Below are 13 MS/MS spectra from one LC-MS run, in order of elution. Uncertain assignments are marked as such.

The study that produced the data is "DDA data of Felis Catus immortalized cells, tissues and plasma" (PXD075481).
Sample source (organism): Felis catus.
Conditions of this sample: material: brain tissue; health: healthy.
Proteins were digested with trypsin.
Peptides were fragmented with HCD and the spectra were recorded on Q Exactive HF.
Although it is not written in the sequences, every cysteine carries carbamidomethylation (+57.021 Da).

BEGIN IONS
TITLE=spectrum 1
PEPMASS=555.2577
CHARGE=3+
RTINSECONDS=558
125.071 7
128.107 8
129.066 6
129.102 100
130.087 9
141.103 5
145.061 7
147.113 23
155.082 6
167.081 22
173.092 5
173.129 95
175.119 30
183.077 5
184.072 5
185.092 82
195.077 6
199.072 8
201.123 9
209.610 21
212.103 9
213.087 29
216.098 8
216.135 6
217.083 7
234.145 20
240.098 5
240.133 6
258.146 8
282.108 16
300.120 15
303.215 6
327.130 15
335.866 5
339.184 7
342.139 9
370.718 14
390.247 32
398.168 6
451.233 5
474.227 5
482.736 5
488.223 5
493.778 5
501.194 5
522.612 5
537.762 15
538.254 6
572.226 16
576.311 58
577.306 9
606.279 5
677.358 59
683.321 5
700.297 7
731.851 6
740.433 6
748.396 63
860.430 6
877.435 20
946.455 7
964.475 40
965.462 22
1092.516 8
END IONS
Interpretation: DPSGSGAQSEATGESKR, almost certain
Formula: C64H106N22O30 | Taxon: Felis catus | Observed mass: 1662.751 Da | Order not shown by the fragments: D1-P2, G4-G6, G13-E14
Peak identities: 129.066 -> int. GA | 145.061 -> int. SG | 155.082 -> int. AT-H2O | 173.092 -> int. AT | 175.119 -> y1 | 185.092 -> a2 | 195.077 -> b2-H2O | 199.072 -> int. SE-H2O | 213.087 -> b2 | 216.098 -> int. QS | 216.135 -> int. SK | 217.083 -> int. SE | 282.108 -> b3-H2O | 300.120 -> b3 | 303.215 -> y2 | 339.184 -> y6++ | 390.247 -> y3 | 474.227 -> y9-NH3++ | 482.736 -> y9++ | 501.194 -> b6 | 537.762 -> y10-H2O++ | 538.254 -> y10-NH3++ | 572.226 -> b7 | 576.311 -> y5 | 677.358 -> y6 | 700.297 -> b8 | 748.396 -> y7 | 877.435 -> y8 | 946.455 -> y9-H2O | 964.475 -> y9 | 1092.516 -> y10

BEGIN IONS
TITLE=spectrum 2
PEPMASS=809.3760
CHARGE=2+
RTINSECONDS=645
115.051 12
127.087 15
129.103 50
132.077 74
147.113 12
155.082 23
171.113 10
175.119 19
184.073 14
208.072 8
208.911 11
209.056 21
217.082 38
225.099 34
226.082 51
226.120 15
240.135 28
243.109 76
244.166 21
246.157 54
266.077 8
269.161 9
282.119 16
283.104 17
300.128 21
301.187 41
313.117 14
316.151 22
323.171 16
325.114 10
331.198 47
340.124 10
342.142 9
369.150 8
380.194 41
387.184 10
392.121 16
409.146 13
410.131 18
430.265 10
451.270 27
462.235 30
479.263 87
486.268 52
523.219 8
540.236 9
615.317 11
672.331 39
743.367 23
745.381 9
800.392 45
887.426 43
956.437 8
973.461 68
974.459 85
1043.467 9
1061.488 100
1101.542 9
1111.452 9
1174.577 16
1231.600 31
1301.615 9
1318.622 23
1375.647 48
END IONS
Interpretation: NQGSGLSSSGAGEGQGPK, almost certain
Formula: C63H104N22O28 | Taxon: Felis catus | Observed mass: 1616.737 Da | Order not shown by the fragments: N1-Q2, G14-Q15
Peak identities: 127.087 -> int. GP-CO | 129.103 -> y1-H2O | 147.113 -> y1 | 155.082 -> int. GP | 171.113 -> int. GL | 225.099 -> b2-H2O | 226.082 -> b2-NH3 | 243.109 -> b2 | 244.166 -> y2 | 282.119 -> b3-H2O | 283.104 -> b3-NH3 | 300.128 -> b3 | 301.187 -> y3 | 369.150 -> b4-H2O | 486.268 -> y5 | 540.236 -> b6-NH3 | 615.317 -> y6 | 672.331 -> y7 | 743.367 -> y8 | 800.392 -> y9 | 887.426 -> y10 | 956.437 -> y11-H2O | 974.459 -> y11 | 1043.467 -> y12-H2O | 1061.488 -> y12 | 1174.577 -> y13 | 1231.600 -> y14 | 1301.615 -> y15-NH3 | 1318.622 -> y15 | 1375.647 -> y16

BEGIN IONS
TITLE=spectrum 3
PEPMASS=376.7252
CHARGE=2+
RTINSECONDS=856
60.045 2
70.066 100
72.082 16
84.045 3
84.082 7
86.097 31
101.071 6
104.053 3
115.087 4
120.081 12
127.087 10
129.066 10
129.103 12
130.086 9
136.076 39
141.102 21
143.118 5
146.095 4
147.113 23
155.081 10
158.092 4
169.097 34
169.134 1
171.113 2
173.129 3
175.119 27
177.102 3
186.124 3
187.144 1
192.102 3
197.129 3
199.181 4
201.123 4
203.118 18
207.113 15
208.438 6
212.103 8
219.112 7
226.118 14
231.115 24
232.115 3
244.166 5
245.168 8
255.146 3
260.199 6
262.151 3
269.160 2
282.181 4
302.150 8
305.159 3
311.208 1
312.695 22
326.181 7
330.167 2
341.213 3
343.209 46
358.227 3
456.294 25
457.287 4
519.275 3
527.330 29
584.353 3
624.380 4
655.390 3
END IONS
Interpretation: AGPALPAR, almost certain
Formula: C33H57N11O9 | Taxon: Felis catus | Observed mass: 751.436 Da | Order not shown by the fragments: A1-G2, P6-A7
Peak identities: 70.066 -> Imm-P | 86.097 -> Imm-L/I | 101.071 -> a2 | 127.087 -> int. GP-CO | 129.066 -> b2 | 141.102 -> int. PA-CO | 155.081 -> int. GP | 158.092 -> y1-NH3 | 169.097 -> int. PA | 175.119 -> y1 | 226.118 -> b3 | 282.181 -> int. PAL | 312.695 -> y6++ | 326.181 -> y3-NH3 | 343.209 -> y3 | 456.294 -> y4 | 527.330 -> y5 | 624.380 -> y6

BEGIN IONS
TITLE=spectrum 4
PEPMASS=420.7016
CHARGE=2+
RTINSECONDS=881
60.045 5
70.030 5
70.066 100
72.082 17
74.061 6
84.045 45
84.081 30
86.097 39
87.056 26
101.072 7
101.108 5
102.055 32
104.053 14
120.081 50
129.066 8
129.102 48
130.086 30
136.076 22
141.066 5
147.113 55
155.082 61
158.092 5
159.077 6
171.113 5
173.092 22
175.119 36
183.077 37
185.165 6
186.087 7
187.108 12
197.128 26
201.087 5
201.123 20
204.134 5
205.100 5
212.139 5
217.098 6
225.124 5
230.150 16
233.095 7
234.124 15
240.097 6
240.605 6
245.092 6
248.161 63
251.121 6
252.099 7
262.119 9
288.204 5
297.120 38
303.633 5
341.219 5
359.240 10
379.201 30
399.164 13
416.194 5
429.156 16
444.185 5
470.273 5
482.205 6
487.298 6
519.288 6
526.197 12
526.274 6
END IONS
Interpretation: EANFMTK, almost certain
Formula: C36H57N9O12S | Taxon: Felis catus | Observed mass: 839.389 Da | Order not shown by the fragments: E1-A2
Peak identities: 74.061 -> Imm-T | 84.045 -> Imm-E-H2O | 84.081 -> Imm-K-NH3 | 87.056 -> Imm-N | 101.108 -> Imm-K | 102.055 -> a1 | 104.053 -> Imm-M | 120.081 -> Imm-F | 129.102 -> y1-H2O | 130.086 -> y1-NH3 | 147.113 -> y1 | 173.092 -> a2 | 183.077 -> b2-H2O | 201.087 -> b2 | 230.150 -> y2-H2O | 248.161 -> y2 | 297.120 -> b3-H2O | 379.201 -> y3 | 444.185 -> b4-H2O | 526.274 -> y4

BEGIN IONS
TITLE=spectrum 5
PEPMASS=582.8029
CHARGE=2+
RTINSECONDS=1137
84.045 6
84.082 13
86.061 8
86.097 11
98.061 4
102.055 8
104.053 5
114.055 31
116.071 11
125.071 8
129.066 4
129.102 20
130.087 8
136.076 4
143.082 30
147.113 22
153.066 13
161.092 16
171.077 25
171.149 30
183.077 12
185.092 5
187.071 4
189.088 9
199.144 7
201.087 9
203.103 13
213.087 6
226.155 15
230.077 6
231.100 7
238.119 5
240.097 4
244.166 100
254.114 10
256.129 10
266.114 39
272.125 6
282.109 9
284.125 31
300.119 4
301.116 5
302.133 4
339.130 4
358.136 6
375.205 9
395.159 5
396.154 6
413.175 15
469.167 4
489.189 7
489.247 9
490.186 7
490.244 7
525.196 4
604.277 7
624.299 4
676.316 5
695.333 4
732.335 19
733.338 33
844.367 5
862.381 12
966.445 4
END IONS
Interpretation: VVGDVAYNEAK, highly likely
Formula: C51H81N13O18 | Taxon: Felis catus | Observed mass: 1163.591 Da | Order not shown by the fragments: G3-V5, Y7-A10
Peak identities: 84.045 -> Imm-E-H2O | 84.082 -> Imm-K-NH3 | 102.055 -> Imm-E | 129.102 -> y1-H2O | 130.087 -> y1-NH3 | 136.076 -> Imm-Y | 147.113 -> y1 | 171.149 -> a2 | 199.144 -> b2 | 624.299 -> y5 | 695.333 -> y6 | 966.445 -> y9

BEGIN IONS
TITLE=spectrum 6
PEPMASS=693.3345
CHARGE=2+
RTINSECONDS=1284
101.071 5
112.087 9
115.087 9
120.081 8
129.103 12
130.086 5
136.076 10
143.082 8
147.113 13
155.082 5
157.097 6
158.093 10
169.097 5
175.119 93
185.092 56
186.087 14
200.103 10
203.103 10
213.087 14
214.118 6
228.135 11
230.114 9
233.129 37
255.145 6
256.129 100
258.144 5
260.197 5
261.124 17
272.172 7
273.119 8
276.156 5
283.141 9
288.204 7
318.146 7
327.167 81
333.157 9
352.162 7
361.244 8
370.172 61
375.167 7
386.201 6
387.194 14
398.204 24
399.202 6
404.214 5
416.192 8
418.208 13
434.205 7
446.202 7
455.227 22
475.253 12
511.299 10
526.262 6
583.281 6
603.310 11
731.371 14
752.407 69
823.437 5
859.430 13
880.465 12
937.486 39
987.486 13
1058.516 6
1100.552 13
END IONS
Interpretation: TSPYGGAPGSPAAPR, highly likely
Formula: C60H92N18O20 | Taxon: Felis catus | Observed mass: 1384.654 Da | Order not shown by the fragments: T1-P3, P8-S10, P11-A13
Peak identities: 112.087 -> Imm-R-NH3 | 136.076 -> Imm-Y | 158.093 -> y1-NH3 | 175.119 -> y1 | 186.087 -> int. GGA | 255.145 -> y2-NH3 | 256.129 -> int. SPA | 258.144 -> a3 | 272.172 -> y2 | 283.141 -> int. GGAP | 318.146 -> int. PYG | 327.167 -> int. SPAA | 375.167 -> int. PYGG | 446.202 -> int. PYGGA | 511.299 -> y5 | 752.407 -> y8 | 823.437 -> y9 | 880.465 -> y10 | 937.486 -> y11 | 1100.552 -> y12

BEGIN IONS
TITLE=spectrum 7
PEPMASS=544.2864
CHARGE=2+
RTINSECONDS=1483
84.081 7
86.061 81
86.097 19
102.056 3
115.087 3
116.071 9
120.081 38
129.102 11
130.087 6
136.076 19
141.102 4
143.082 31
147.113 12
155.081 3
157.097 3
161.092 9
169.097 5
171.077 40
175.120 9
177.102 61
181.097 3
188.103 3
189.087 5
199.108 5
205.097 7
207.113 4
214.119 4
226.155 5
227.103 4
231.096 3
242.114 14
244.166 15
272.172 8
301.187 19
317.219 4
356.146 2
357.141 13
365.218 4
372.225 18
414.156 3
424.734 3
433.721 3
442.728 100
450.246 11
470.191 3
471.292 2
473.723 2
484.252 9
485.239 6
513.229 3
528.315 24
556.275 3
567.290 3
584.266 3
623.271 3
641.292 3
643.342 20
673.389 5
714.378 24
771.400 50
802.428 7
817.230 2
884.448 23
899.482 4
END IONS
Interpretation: STPEENIGIK, highly likely
Formula: C46H78N12O18 | Taxon: Felis catus | Observed mass: 1086.558 Da | Order not shown by the fragments: S1-T2, E5-I7, G8-I9
Peak identities: 84.081 -> Imm-K-NH3 | 86.097 -> Imm-L/I | 102.056 -> Imm-E | 129.102 -> y1-H2O | 130.087 -> y1-NH3 | 147.113 -> y1 | 161.092 -> a2 | 171.077 -> b2-H2O | 189.087 -> b2 | 317.219 -> y3 | 450.246 -> y8++ | 673.389 -> y6 | 802.428 -> y7 | 899.482 -> y8

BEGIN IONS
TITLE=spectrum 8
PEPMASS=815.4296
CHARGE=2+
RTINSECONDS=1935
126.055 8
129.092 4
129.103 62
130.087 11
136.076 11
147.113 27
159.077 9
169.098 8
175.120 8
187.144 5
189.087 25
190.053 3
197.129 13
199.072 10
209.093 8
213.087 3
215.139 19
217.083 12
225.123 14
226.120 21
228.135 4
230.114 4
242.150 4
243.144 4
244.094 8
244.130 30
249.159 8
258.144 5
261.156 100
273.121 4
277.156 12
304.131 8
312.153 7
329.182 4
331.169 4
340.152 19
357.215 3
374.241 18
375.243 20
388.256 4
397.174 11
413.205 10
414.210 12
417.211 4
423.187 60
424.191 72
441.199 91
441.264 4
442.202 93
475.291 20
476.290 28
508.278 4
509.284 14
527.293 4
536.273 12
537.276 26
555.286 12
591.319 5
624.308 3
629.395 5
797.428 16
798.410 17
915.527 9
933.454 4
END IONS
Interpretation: LEQDQTSAQLQLQK, more likely than not
Observed mass: 1628.845 Da
Peak identities: 129.103 -> y1-H2O | 130.087 -> y1-NH3 | 147.113 -> y1 | 215.139 -> a2 | 225.123 -> b2-H2O | 258.144 -> y2-NH3 | 388.256 -> y3 | 629.395 -> y5 | 915.527 -> y8

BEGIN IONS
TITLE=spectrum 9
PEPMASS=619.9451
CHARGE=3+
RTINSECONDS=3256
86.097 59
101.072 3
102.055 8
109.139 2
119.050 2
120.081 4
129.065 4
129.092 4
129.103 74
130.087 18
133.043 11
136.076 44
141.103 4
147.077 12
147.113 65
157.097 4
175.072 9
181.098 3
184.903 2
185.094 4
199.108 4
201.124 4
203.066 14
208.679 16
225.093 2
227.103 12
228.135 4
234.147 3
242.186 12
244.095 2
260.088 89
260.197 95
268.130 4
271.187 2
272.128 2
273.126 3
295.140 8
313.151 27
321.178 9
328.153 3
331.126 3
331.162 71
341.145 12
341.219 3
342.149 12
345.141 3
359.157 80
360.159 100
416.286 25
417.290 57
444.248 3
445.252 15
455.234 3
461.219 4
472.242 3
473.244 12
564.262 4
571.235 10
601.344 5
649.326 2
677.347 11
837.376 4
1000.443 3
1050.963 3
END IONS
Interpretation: SSPETQDLYCLNESSK, almost certain
Formula: C76H120N20O32S | Taxon: Felis catus | Observed mass: 1856.813 Da | Order not shown by the fragments: E4-L8, N12-E13
Peak identities: 86.097 -> Imm-L/I | 101.072 -> Imm-Q | 102.055 -> Imm-E | 129.103 -> y1-H2O | 130.087 -> y1-NH3 | 133.043 -> Imm-C(cam) | 136.076 -> Imm-Y | 147.077 -> a2 | 147.113 -> y1 | 175.072 -> b2 | 234.147 -> y2 | 272.128 -> b3 | 321.178 -> y3 | 328.153 -> int. PET | 331.126 -> int. NES | 341.145 -> int. ETQ-H2O | 345.141 -> int. TQD | 359.157 -> int. ETQ | 564.262 -> y5 | 571.235 -> int. PETQD | 677.347 -> y6 | 837.376 -> y7 | 1000.443 -> y8

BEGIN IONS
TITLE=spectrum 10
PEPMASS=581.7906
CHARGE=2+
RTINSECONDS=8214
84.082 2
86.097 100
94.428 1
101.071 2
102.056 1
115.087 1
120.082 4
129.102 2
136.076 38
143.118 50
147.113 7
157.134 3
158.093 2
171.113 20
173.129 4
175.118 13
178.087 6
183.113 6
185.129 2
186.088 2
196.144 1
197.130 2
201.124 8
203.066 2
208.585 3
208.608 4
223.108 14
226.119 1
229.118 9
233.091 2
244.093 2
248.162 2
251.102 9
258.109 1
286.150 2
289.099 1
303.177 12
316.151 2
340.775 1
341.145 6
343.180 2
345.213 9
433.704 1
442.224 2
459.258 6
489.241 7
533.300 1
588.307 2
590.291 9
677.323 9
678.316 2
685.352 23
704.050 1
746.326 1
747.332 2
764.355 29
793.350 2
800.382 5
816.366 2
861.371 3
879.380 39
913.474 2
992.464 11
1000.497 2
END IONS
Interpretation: GIIDSSTGEQR, almost certain
Formula: C46H79N15O20 | Taxon: Felis catus | Observed mass: 1161.567 Da | Order not shown by the fragments: G1-I2, G8-E9
Peak identities: 86.097 -> Imm-L/I | 101.071 -> Imm-Q | 102.056 -> Imm-E | 143.118 -> a2 | 158.093 -> y1-NH3 | 171.113 -> b2 | 175.118 -> y1 | 201.124 -> int. ID-CO | 203.066 -> int. DS | 229.118 -> int. ID | 258.109 -> int. EQ | 286.150 -> y2-NH3 | 303.177 -> y2 | 316.151 -> int. IDS | 489.241 -> y4 | 590.291 -> y5 | 677.323 -> y6 | 747.332 -> y7-NH3 | 764.355 -> y7 | 861.371 -> y8-H2O | 879.380 -> y8 | 992.464 -> y9

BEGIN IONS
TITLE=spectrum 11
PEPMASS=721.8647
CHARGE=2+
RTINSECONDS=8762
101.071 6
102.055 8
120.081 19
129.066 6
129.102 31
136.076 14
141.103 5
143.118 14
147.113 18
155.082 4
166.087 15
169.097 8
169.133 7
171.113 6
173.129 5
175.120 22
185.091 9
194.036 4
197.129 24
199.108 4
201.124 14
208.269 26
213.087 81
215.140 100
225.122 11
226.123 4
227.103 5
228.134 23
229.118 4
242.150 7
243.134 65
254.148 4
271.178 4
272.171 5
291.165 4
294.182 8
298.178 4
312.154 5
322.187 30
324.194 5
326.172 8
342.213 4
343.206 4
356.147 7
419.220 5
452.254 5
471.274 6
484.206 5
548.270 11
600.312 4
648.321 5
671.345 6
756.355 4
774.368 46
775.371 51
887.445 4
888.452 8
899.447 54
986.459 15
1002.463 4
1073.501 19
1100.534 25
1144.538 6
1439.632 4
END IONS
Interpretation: GLGAASSPMAEAGAPR, almost certain
Formula: C59H99N19O21S | Taxon: Felis catus | Observed mass: 1441.715 Da | Order not shown by the fragments: G1-L2, P8-M9, A12-G13
Peak identities: 102.055 -> Imm-E | 143.118 -> a2 | 171.113 -> b2 | 175.120 -> y1 | 228.134 -> b3 | 272.171 -> y2 | 343.206 -> y3 | 471.274 -> y5 | 600.312 -> y6 | 671.345 -> y7 | 899.447 -> y9 | 986.459 -> y10 | 1073.501 -> y11 | 1144.538 -> y12

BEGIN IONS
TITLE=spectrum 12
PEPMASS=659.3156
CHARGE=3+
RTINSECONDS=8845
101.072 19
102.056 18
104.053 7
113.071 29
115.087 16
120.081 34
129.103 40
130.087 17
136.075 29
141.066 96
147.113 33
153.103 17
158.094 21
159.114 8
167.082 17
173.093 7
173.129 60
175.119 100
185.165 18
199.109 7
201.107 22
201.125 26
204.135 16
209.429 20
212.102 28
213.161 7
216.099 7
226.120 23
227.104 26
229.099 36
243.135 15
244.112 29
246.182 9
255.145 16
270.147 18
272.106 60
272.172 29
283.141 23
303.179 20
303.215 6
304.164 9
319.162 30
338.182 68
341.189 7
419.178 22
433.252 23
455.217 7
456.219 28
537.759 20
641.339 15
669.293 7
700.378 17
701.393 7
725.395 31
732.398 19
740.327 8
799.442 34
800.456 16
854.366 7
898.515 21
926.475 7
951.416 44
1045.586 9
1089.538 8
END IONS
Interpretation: SLSVQDPQGLPNASEDYR, highly likely
Formula: C83H130N24O32 | Taxon: Felis catus | Observed mass: 1974.925 Da | Order not shown by the fragments: S1-L2, S3-L10, S14-E15
Peak identities: 101.072 -> Imm-Q | 102.056 -> Imm-E | 136.075 -> Imm-Y | 158.094 -> y1-NH3 | 173.129 -> a2 | 175.119 -> y1 | 201.125 -> b2 | 227.104 -> y3++ | 270.147 -> b3-H2O | 283.141 -> int. PQG | 338.182 -> y2 | 419.178 -> y7-NH3++ | 669.293 -> y5 | 740.327 -> y6 | 854.366 -> y7 | 951.416 -> y8

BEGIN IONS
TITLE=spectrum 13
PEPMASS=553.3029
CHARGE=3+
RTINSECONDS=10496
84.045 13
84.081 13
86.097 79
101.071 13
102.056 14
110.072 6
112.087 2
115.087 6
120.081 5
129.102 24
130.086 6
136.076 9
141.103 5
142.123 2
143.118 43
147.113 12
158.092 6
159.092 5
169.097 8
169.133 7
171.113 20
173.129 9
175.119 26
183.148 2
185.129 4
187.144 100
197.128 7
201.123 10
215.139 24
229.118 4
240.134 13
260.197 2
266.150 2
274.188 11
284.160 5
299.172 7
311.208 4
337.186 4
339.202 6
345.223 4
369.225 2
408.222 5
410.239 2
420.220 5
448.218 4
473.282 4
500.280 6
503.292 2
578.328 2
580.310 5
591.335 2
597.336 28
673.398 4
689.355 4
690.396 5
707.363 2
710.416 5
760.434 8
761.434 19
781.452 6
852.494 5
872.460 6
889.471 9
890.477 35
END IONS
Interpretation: GLEPAPAAVAALPPEVR, highly likely
Formula: C75H124N20O22 | Taxon: Felis catus | Observed mass: 1656.887 Da | Order not shown by the fragments: G1-L2, E3-A8, P14-E15
Peak identities: 84.045 -> Imm-E-H2O | 86.097 -> Imm-L/I | 102.056 -> Imm-E | 112.087 -> Imm-R-NH3 | 143.118 -> a2 | 158.092 -> y1-NH3 | 171.113 -> b2 | 175.119 -> y1 | 240.134 -> int. APA | 266.150 -> int. PAP | 274.188 -> y2 | 299.172 -> y5++ | 337.186 -> int. PAPA | 339.202 -> int. PAAV | 408.222 -> int. PAPAA | 410.239 -> int. PAAVA | 500.280 -> y4 | 503.292 -> y10-NH3++ | 580.310 -> y5-NH3 | 597.336 -> y5 | 689.355 -> b8-H2O | 707.363 -> b8 | 710.416 -> y6 | 781.452 -> y7 | 852.494 -> y8
Probably mixed in: TLESSIQGLR [z=2] - 215.139 -> b2 | 345.223 -> y3 | 473.282 -> y4 | 673.398 -> y6 | 760.434 -> y7 | 889.471 -> y8